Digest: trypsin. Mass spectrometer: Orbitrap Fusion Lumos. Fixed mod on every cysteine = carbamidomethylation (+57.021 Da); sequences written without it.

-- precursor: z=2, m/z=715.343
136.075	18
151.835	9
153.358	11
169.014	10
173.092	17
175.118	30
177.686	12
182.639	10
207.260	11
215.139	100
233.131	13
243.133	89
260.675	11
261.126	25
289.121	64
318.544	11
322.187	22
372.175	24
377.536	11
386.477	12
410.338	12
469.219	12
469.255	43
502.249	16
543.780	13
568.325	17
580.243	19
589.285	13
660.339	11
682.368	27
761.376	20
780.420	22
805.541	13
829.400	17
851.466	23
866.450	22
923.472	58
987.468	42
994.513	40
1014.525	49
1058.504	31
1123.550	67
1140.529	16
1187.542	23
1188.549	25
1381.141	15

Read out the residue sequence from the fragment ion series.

For the precursor at m/z 715.343 in charge state 2+, the neutral mass is 1428.671 Da.

y ladder from the C-terminus, baseline water + proton = 19.018:
y1 175.118: +156.100 = R
y2 322.187: +147.069 = F
y3 469.255: +147.068 = F
y4 568.325: +99.070 = V
y5 682.368: +114.043 = N
y6 829.400: +147.032 = M(+15.99)
y8 987.468: +158.068 = tentatively A + S, or G + T, order unknown
y9 1058.504: +71.036 = A
y10 1187.542: +129.038 = E
The last y ion falls 242.14 short of MH+, which corresponds to tentatively E + L/I, or K + N, order unknown

Series: b; read from: N-terminus; start: a proton (1.007):
b2 243.133: +242.126 = tentatively E + L/I, or K + N, order unknown
b3 372.175: +129.042 = E

Combined: [gap 242.126]EA[gap 158.068]M[+15.9949]NVFFR. These steps give only the mass of each gap.

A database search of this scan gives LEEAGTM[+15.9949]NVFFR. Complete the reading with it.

242.126 Da is LE, whose residues add up to 242.127.
158.068 Da is GT, whose residues add up to 158.069.
Total: 1428.671 Da calculated, 1428.671 Da from the precursor.

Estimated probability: 99%
Fragment matches:
  175.118 y1
  215.139 a2
  243.133 b2
  322.187 y2
  372.175 b3
  469.255 y3
  568.325 y4
  682.368 y5
  829.400 y6
  866.450 y7-CH4SO
  923.472 y8-CH4SO
  987.468 y8
  994.513 y9-CH4SO
  1058.504 y9
  1123.550 y10-CH4SO
  1187.542 y10
  1188.549 y10+i